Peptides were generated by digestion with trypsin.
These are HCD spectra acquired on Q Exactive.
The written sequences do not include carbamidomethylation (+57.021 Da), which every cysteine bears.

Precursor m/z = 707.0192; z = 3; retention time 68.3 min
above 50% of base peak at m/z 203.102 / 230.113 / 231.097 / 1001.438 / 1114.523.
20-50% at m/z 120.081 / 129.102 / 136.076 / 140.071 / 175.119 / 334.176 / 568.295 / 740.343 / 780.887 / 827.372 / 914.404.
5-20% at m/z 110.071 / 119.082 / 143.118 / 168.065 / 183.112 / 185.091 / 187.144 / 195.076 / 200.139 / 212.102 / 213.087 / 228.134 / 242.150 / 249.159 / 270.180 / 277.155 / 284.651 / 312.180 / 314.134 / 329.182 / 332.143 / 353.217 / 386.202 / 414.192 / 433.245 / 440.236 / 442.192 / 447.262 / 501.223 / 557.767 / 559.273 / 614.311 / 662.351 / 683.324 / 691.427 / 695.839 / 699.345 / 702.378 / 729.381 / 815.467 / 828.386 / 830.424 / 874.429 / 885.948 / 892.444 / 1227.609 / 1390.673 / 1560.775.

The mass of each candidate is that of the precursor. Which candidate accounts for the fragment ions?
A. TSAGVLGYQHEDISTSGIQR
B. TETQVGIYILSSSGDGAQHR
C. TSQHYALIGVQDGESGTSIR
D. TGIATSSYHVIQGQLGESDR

B, peptide TETQVGIYILSSSGDGAQHR. b and y ion matches: 1 for A, 26 for B, 1 for C and 1 for D.

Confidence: 99%
Peaks accounted for: 110.071 imm H, 136.076 imm Y, 175.119 y1+, 200.139 int(QV-CO), 203.102 a2+, 212.102 int(TQ-H2O), 213.087 b2-H2O+, 228.134 int(QV), 230.113 int(TQ), 231.097 b2+, 249.159 int(IY-CO), 270.180 int(VGI), 277.155 int(IY), 284.651 y5++, 312.180 y2+, 314.134 b3-H2O+, 329.182 int(TQV), 332.143 b3+, 334.176 int(GIY), 386.202 int(TQVG), 414.192 y8++, 433.245 int(VGIY), 440.236 y3+, 442.192 b4-H2O+, 447.262 int(GIYI), 501.223 y10++, 557.767 y11++, 559.273 b5+, 568.295 y5+, 614.311 y12++, 683.324 y6+, 695.839 y13++, 729.381 b7+, 740.343 y7+, 780.887 y15++, 827.372 y8+, 830.424 y16++, 874.429 b8-H2O+, 885.948 y17-NH3++, 892.444 b8+, 914.404 y9+, 1001.438 y10+, 1114.523 y11+, 1227.609 y12+, 1390.673 y13+, 1560.775 y15+